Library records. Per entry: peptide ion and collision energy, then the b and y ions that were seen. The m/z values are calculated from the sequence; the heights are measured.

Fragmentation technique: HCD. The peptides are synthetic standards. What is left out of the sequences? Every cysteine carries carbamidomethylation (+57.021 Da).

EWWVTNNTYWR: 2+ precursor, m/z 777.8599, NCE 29
-----
1239.5906;390 <y9>
1053.5112;569 <y8>
954.4428;999 <y7>
853.3951;300 <y6>
739.3522;130 <y5>
625.3093;90 <y4>
601.2769;20 <b4>
524.2616;70 <y3>
502.2085;150 <b3>
361.1983;100 <y2>
316.1292;370 <b2>
175.1190;70 <y1>
-----

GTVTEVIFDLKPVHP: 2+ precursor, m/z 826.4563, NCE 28
-----
1536.8420;80 <b14>
1399.7832;150 <b13>
1394.7678;140 <y12>
1293.7201;190 <y11>
1203.6620;60 <b11>
1164.6776;380 <y10>
1075.5670;200 <b10>
1065.6091;749 <y9>
962.4829;140 <b9>
952.5251;769 <y8>
847.4560;100 <b8>
805.4567;400 <y7>
768.9247;999 <b14++>
747.4218;100 <y13++>
700.3876;330 <b7>
697.8876;410 <y12++>
690.4297;280 <y6>
587.3035;490 <b6>
582.8424;90 <y10++>
577.3456;330 <y5>
533.3082;60 <y9++>
488.2351;310 <b5>
449.2507;819 <y4>
359.1925;160 <b4>
258.1448;80 <b3>
253.1295;240 <y2>
159.0764;50 <b2>
116.0706;180 <y1>
-----

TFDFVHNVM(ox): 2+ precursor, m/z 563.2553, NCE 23
-----
1024.4557;40 <y8>
960.4574;220 <b8>
877.3873;999 <y7>
861.3890;50 <b7>
762.3604;180 <y6>
747.3461;20 <b6>
615.2919;130 <y5>
610.2871;20 <b5>
516.2235;150 <y4>
512.7315;90 <y8++>
511.2187;50 <b4>
480.7323;30 <b8++>
439.1973;20 <y7++>
379.1646;20 <y3>
364.1503;190 <b3>
265.1216;40 <y2>
249.1234;420 <b2>
166.0532;280 <y1>
-----

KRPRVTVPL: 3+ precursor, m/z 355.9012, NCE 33
-----
738.4733;102 <b6>
419.2745;999 <b7++>
369.7403;968 <b6++>
319.2165;41 <b5++>
285.2033;61 <b2>
269.6823;133 <b4++>
229.1547;703 <y2>
132.1019;184 <y1>
-----

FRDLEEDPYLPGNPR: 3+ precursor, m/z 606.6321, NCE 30
-----
1278.6001;60 <b10>
1165.5160;250 <b9>
1002.4527;60 <b8>
913.4890;50 <y8>
905.4000;360 <b7>
816.4363;60 <y7>
790.3730;50 <b6>
661.3304;50 <b5>
653.3729;130 <y6>
583.2617;10 <b9++>
540.2889;999 <y5>
532.2878;10 <b4>
501.7300;70 <b8++>
457.2481;30 <y8++>
453.2036;40 <b7++>
443.2361;70 <y4>
327.1901;20 <y6++>
272.1717;30 <y2>
270.6481;280 <y5++>
-----

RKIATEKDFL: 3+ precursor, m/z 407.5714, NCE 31
-----
942.5367;110 <b8>
827.5098;100 <b7>
823.4196;50 <y7>
752.3825;140 <y6>
699.4148;480 <b6>
651.3348;190 <y5>
570.3722;60 <b5>
545.3062;320 <b9++>
522.2922;350 <y4>
471.7720;999 <b8++>
469.3245;250 <b4>
414.2585;210 <b7++>
398.2874;270 <b3>
350.2110;50 <b6++>
285.2033;619 <b2>
279.1703;150 <y2>
235.1659;210 <b4++>
199.6473;160 <b3++>
143.1053;40 <b2++>
132.1019;759 <y1>
-----

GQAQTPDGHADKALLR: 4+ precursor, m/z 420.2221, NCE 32
-----
1095.5906;120 <y10>
980.5636;90 <y9>
923.5421;40 <y8>
786.4832;360 <y7>
715.4461;220 <y6>
647.3491;100 <y12++>
600.4191;280 <y5>
596.8253;949 <y11++>
548.2989;999 <y10++>
490.7854;579 <y9++>
472.3242;250 <y4>
462.2747;250 <y8++>
431.9019;40 <y12+++>
401.2871;230 <y3>
398.2193;430 <y11+++>
393.7452;70 <y7++>
365.8683;40 <y10+++>
300.7132;50 <y5++>
288.2030;160 <y2>
257.1244;130 <b3>
186.0873;519 <b2>
175.1190;330 <y1>
-----

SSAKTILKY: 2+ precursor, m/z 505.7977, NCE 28
-----
923.5560;20 <y8>
836.5240;140 <y7>
829.5142;120 <b8>
765.4869;110 <y6>
701.4192;999 <b7>
637.3920;150 <y5>
588.3351;310 <b6>
536.3442;40 <y4>
475.2511;90 <b5>
462.2816;130 <y8++>
423.2602;80 <y3>
418.7657;150 <y7++>
415.2607;120 <b8++>
383.2471;30 <y6++>
374.2034;60 <b4>
310.1761;390 <y2>
246.1084;20 <b3>
182.0812;270 <y1>
175.0713;120 <b2>
-----

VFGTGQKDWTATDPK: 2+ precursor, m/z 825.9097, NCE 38
-----
1407.6539;20 <b13>
1246.6062;20 <y11>
1120.5422;30 <b10>
1061.5262;20 <y9>
1019.4945;20 <b9>
933.4312;40 <y8>
833.4152;50 <b8>
776.3755;20 <y14++>
632.3250;40 <y6>
531.2773;50 <y5>
460.2402;30 <y4>
405.2133;20 <b4>
359.1925;20 <y3>
304.1656;50 <b3>
247.1441;90 <b2>
244.1656;999 <y2>
147.1128;210 <y1>
-----

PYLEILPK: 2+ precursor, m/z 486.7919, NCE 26
-----
875.5237;609 <y7>
826.4709;20 <b7>
729.4182;170 <b6>
712.4603;999 <y6>
616.3341;210 <b5>
599.3763;210 <y5>
503.2500;180 <b4>
470.3337;110 <y4>
438.2655;10 <y7++>
374.2074;160 <b3>
357.2496;100 <y3>
261.1234;480 <b2>
244.1656;659 <y2>
147.1128;40 <y1>
-----

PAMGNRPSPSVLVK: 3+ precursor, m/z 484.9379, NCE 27
-----
1094.5411;31 <b11>
826.5033;47 <y8>
678.3768;983 <y13++>
642.8583;999 <y12++>
604.3162;140 <b12++>
577.3380;265 <y11++>
547.7742;203 <b11++>
498.2400;62 <b10++>
359.2653;16 <y3>
314.1552;31 <b6++>
300.1376;16 <b3>
246.1812;109 <y2>
169.0972;234 <b2>
147.1128;172 <y1>
-----

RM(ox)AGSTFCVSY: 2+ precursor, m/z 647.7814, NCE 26
-----
1113.4816;70 <b10>
1026.4496;859 <b9>
927.3812;589 <b8>
767.3505;480 <b7>
620.2820;150 <b6>
557.2444;330 <b10++>
528.2123;60 <y4>
519.2344;50 <b5>
513.7284;150 <b9++>
464.1942;320 <b8++>
432.2024;30 <b4>
384.1789;80 <b7++>
375.1809;100 <b3>
368.1816;90 <y3>
304.1438;20 <b2>
269.1132;999 <y2>
182.0812;569 <y1>
-----

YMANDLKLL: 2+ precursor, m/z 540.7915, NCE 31
-----
949.4811;60 <b8>
917.5125;300 <y8>
786.4720;999 <y7>
715.4349;260 <y6>
708.3021;50 <b6>
601.3920;90 <y5>
595.2181;90 <b5>
486.3650;200 <y4>
459.2599;50 <y8++>
373.2809;410 <y3>
366.1482;140 <b3>
295.1111;789 <b2>
245.1860;220 <y2>
132.1019;210 <y1>
-----